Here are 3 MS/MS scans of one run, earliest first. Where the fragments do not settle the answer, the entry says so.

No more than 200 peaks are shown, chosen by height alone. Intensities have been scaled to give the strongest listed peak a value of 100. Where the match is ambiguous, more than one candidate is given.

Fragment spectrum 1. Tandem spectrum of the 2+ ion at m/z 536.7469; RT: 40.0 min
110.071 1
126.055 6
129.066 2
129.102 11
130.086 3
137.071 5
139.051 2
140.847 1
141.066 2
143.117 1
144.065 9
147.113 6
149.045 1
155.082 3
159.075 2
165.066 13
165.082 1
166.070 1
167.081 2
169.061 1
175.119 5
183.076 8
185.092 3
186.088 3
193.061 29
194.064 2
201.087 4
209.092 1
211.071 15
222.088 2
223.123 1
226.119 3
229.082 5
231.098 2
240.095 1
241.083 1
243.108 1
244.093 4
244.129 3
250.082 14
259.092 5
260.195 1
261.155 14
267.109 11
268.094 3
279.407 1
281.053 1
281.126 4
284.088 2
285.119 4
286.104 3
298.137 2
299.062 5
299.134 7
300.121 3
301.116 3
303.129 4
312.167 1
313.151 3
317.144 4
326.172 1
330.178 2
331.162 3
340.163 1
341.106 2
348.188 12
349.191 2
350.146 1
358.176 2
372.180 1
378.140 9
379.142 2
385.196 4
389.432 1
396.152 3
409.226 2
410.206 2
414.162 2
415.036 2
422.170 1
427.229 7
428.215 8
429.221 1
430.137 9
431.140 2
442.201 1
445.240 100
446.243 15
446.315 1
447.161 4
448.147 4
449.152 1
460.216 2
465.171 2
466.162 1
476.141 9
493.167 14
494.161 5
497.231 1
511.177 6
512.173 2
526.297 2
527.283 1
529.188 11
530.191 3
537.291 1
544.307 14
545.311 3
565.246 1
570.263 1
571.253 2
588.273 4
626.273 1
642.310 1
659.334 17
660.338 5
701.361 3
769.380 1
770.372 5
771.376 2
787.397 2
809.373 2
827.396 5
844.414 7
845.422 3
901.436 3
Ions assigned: y1 +K = 147.113; y2 +N = 261.155; y3 +S = 348.188; y4 +P = 445.240; y5 +V = 544.307; y6 +D = 659.334; y7 +Q = 787.397; y8 +G = 844.414; y9 +G = 901.436; b2 +[+42.0106]-EG = 229.082; b3 +G = 286.104; b4 +Q = 414.162; b5 +D = 529.188; y1-H2O = 129.102; y1-NH3 = 130.086; y2-NH3 = 244.129; y3-H2O = 330.178; y3-NH3 = 331.162; y4-H2O = 427.229; y4-NH3 = 428.215; y5-H2O = 526.297; y5-NH3 = 527.283; y6-NH3 = 642.310; y7-H2O = 769.380; y7-NH3 = 770.372; y7-H2O++ = 385.196; y8-NH3 = 827.396; b2-H2O = 211.071; b3-H2O = 268.094; b4-H2O = 396.152; b5-H2O = 511.177; a1 = 144.065; a2 = 201.087; internal PS-H2O = 167.081; internal PS = 185.092; internal GQ = 186.088; internal GGQ = 243.108; internal QD = 244.093; internal PSN-H2O = 281.126; internal PSN = 299.134; internal GQD = 301.116; y3 iso1 = 349.191; y4-NH3 iso1 = 429.221; y4 iso1 = 446.243; b5 iso1 = 530.191; y5 iso1 = 545.311; y6 iso1 = 660.338; y7-NH3 iso1 = 771.376; y8 iso1 = 845.422
Proposed peptide: [+42.0106]-EGGQDVPSNK (prob. 85%)
Mods: acetylation on the N-terminus
Mass error: -3.7 ppm
Matched intensity: 57%
Backbone bonds with an ion: 9 of 9
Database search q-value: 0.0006

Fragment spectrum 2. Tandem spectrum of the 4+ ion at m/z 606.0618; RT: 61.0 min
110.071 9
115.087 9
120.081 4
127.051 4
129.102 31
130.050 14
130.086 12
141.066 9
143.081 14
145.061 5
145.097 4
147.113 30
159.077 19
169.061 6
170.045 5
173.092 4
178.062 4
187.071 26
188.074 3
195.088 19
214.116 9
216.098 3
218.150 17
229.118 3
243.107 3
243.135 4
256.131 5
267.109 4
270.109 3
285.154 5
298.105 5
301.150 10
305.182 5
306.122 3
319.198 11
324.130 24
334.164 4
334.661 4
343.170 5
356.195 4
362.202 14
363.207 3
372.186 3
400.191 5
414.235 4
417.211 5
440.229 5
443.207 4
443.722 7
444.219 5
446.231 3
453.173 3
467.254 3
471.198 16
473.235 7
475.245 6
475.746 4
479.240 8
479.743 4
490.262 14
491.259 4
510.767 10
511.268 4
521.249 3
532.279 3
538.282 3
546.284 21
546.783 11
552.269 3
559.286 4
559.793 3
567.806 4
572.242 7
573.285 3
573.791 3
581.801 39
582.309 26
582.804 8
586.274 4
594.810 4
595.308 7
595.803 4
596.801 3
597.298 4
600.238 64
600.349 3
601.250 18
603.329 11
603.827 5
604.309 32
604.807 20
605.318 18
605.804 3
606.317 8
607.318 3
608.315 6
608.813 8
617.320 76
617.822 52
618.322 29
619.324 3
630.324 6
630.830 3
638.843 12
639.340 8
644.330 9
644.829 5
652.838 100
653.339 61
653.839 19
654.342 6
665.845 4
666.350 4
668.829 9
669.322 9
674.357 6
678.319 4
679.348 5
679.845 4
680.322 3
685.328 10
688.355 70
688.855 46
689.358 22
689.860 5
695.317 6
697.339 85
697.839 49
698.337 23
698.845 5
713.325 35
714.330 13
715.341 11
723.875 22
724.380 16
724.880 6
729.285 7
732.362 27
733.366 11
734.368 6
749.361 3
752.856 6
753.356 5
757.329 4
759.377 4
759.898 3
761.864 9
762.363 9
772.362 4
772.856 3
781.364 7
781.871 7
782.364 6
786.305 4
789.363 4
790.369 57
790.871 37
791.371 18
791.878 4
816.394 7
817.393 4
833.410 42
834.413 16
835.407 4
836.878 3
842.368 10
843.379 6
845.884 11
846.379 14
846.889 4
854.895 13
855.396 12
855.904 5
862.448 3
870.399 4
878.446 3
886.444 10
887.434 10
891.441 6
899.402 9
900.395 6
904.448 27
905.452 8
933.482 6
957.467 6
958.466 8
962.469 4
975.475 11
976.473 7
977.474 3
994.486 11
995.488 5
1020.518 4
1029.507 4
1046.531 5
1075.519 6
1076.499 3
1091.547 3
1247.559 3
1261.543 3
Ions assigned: y1 +K = 147.113; y2 +A = 218.150; y3 +S = 305.182; y4 +G = 362.202; y5 +Q = 490.262; y7 +NQ = 732.362; y8 +T = 833.410; y8++ = 417.211; y9 +A = 904.448; y10 +A = 975.475; y11 +A = 1046.531; y12++ +A = 559.286; y13++ +A = 594.810; y14++ +A = 630.324; y15++ +A = 665.845; b2 +DK[+57.0215] = 301.150; b3 +L = 414.235; b4++ +A = 243.135; b7 +QQH = 878.446; b8++ +A = 475.245; b9 +A = 1020.518; b9++ = 510.767; b10 +A = 1091.547; b10++ = 546.284; b11++ +A = 581.801; b12++ +A = 617.320; b13++ +A = 652.838; b14++ +A = 688.355; b15++ +A = 723.875; y1-H2O = 129.102; y1-NH3 = 130.086; y4-NH3++ = 173.092; y5-NH3 = 473.235; y8-NH3 = 816.394; y9-H2O = 886.444; y9-H2O++ = 443.722; y10-H2O = 957.467; y10-NH3 = 958.466; y10-H2O++ = 479.240; y11-NH3 = 1029.507; b4-H2O = 467.254; b11-NH3++ = 573.285; b12-H2O++ = 608.315; b12-NH3++ = 608.813; b13-NH3++ = 644.330; b14-H2O++ = 679.348; internal AA-CO = 115.087; internal GS-H2O = 127.051; internal SA-H2O = 141.066; internal AA = 143.081; internal GS = 145.061; internal SA = 159.077; internal AAA = 214.116; internal TN = 216.098; internal NQ = 243.107; internal AAAA = 285.154; immonium H = 110.071; y4 iso1 = 363.207; y9-H2O++ iso1 = 444.219; b8++ iso1 = 475.746; y10-H2O++ iso1 = 479.743; b9++ iso1 = 511.268; b10++ iso1 = 546.783; b11-NH3++ iso1 = 573.791; b12++ iso1 = 617.822; b12++ iso2 = 618.322; y14++ iso1 = 630.830; b13-NH3++ iso1 = 644.829; b13++ iso1 = 653.339; b13++ iso2 = 653.839; b13++ iso3 = 654.342; y15++ iso1 = 666.350; b14-H2O++ iso1 = 679.845; b14++ iso1 = 688.855; b14++ iso2 = 689.358; b14++ iso3 = 689.860; b15++ iso1 = 724.380; b15++ iso2 = 724.880; y7 iso1 = 733.366; y7 iso2 = 734.368; y8-NH3 iso1 = 817.393; y8 iso1 = 834.413; y9 iso1 = 905.452; y10 iso1 = 976.473; y10 iso2 = 977.474
Proposed peptide: DK[+57.0215]LAQQHAAAAAAAAAATNQQGSAK (prob. 45%) or D[+57.0215]KLAQQHAAAAAAAAAATNQQGSAK (prob. 15%) or [+57.0215]-DKLAQQHAAAAAAAAAATNQQGSAK (prob. 10%)

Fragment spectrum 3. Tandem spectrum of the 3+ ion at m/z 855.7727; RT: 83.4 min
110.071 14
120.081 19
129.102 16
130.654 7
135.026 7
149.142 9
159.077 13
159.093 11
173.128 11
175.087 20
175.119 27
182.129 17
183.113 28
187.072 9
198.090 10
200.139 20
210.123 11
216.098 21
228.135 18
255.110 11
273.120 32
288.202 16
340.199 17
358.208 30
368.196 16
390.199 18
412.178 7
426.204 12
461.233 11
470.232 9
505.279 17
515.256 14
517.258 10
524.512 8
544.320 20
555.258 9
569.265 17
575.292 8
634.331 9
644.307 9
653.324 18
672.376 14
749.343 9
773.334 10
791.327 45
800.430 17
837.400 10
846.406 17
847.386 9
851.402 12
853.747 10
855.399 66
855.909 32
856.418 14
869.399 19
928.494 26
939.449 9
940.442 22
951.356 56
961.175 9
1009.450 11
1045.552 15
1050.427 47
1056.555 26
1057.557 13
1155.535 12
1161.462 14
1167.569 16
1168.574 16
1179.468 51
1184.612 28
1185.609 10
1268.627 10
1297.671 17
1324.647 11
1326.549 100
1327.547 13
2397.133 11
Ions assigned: y1 +R = 175.119; y2 +L = 288.202; y4 +QQ = 544.320; y5 +Q = 672.376; y6 +Q = 800.430; y7 +Q = 928.494; y8 +Q = 1056.555; y9 +Q = 1184.612; b6 = 653.324; b8 +SQ[+0.9840] = 869.399; b9 +A = 940.442; b11 +SQ = 1155.535; b12 +L = 1268.627; y9-NH3 = 1167.569; b8-H2O = 851.402; b8-H2O++ = 426.204; b10-H2O = 1009.450; b11-H2O++ = 569.265; immonium H = 110.071; y8 iso1 = 1057.557; y9-NH3 iso1 = 1168.574; y9 iso1 = 1185.609
Proposed peptide: SSHLEVSQ[+0.9840]ASQLLQQQQQQQLR (prob. 90%)
Mods: deamidation on Q8
Mass error: +0.8 ppm
Matched intensity: 26%
Backbone bonds with an ion: 13 of 21
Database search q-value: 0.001

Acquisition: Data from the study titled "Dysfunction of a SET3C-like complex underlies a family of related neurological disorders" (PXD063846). The sample analysed here came from Mus musculus. Recorded for this sample: strain: Flp-In T-REx 293; material: cells; genotype: TBLR1 knockout; treatment: bait: wild-type TBLR1-mCherry. The protease used was trypsin. Ions fragmented via HCD.